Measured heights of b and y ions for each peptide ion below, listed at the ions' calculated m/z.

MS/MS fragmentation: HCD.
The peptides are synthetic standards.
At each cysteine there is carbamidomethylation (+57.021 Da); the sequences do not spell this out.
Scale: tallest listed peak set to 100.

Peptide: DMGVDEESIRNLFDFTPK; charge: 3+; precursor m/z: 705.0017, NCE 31
147.113	7	y1+
244.166	60	y2+
247.075	32	b2+
304.096	41	b3+
345.213	7	y3+
403.165	5	b4+
492.282	14	y4+
569.306	3	y9++
607.309	4	y5+
625.848	2	y10++
669.364	6	y11++
680.314	1	b12++
733.886	8	y12++
754.377	5	y6+
798.407	20	y13++
855.920	69	y14++
867.461	2	y7+
905.455	14	y15++
933.965	100	y16++

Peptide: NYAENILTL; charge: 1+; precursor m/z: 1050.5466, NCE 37
233.150	6	y2+
278.114	100	b2+
349.151	79	b3+
478.193	34	b4+
592.236	9	b5+
705.320	11	b6+

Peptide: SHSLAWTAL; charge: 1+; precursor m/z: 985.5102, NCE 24
225.098	7	b2+
312.130	8	b3+
425.214	21	b4+
496.251	89	b5+
682.331	100	b6+
761.419	7	y7+
783.378	80	b7+
854.416	99	b8+

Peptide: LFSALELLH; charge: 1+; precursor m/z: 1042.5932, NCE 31
156.077	100	y1+
261.160	13	b2+
269.161	56	y2+
348.192	18	b3+
382.245	46	y3+
419.229	34	b4+
511.287	22	y4+
532.313	27	b5+
624.372	16	y5+
661.356	97	b6+
695.409	9	y6+
774.440	55	b7+
782.441	12	y7+
887.524	11	b8+

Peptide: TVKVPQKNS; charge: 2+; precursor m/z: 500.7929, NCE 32
106.050	4	y1+
201.123	21	b2+
220.093	7	y2+
329.218	11	b3+
348.188	19	y3+
400.735	16	y7++
428.287	38	b4+
448.272	6	b8++
573.299	100	y5+
653.398	4	b6+
672.367	22	y6+
781.493	3	b7+
800.462	32	y7+

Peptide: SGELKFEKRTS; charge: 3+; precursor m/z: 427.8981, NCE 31
145.061	21	b2+
274.103	8	b3+
363.199	4	y3+
384.206	7	y6++
448.253	30	y7++
491.294	17	y4+
504.795	50	y8++
538.298	1	b9++
569.317	34	y9++
588.822	7	b10++
597.828	100	y10++
620.336	15	y5+
662.351	1	b6+
767.405	35	y6+
895.500	7	y7+
1008.584	1	y8+